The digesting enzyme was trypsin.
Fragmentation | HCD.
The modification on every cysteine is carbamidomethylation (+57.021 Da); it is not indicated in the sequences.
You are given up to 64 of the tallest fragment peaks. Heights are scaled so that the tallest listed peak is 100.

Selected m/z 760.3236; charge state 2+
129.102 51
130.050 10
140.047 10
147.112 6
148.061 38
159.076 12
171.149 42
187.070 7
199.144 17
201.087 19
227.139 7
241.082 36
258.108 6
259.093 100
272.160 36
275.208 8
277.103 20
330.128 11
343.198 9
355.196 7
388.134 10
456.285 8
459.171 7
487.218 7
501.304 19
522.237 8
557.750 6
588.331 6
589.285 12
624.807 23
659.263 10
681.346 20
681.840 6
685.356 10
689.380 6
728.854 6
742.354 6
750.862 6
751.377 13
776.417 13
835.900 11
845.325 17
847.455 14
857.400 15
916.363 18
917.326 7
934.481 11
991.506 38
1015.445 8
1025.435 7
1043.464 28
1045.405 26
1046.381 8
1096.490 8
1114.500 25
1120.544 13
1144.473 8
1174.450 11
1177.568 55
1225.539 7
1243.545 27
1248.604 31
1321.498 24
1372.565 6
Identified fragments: 148.061 (y1 +E) | 277.103 (y2 +E) | 1321.498 (y13) | 199.144 (b2 +VV) | 456.285 (b4 +KE) | 685.356 (b7 +GGD) | 857.400 (b9 +GD) | 1043.464 (b11 +GE) | 522.237 (b11 2+) | 1114.500 (b12 +A) | 557.750 (b12 2+) | 1243.545 (b13 +E) | 130.050 (y1-H2O) | 259.093 (y2-H2O) | 388.134 (y3-H2O) | 459.171 (y4-H2O) | 1096.490 (b12-H2O) | 1225.539 (b13-H2O) | 171.149 (a2) | 258.108 (internal GEA) | 330.128 (internal EAE)
Candidates:
1. VVKEGGDGDGEAEEE 99%
Mods: none; Theoretical neutral mass: 1518.6322 Da; Precursor mass error: +0.3 ppm; Intensity explained: 40%; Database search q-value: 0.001
Another precursor seems to contribute: SALAGEGSASTSPEKK/2 at m/z 760.38, with 147.112 (y1) | 159.076 (b2) | 272.160 (b3) | 275.208 (y2) | 343.198 (b4) | 501.304 (y4) | 689.380 (y6) | 776.417 (y7) | 847.455 (y8) | 934.481 (y9) | 991.506 (y10) | 1120.544 (y11) | 1177.568 (y12) | 1248.604 (y13)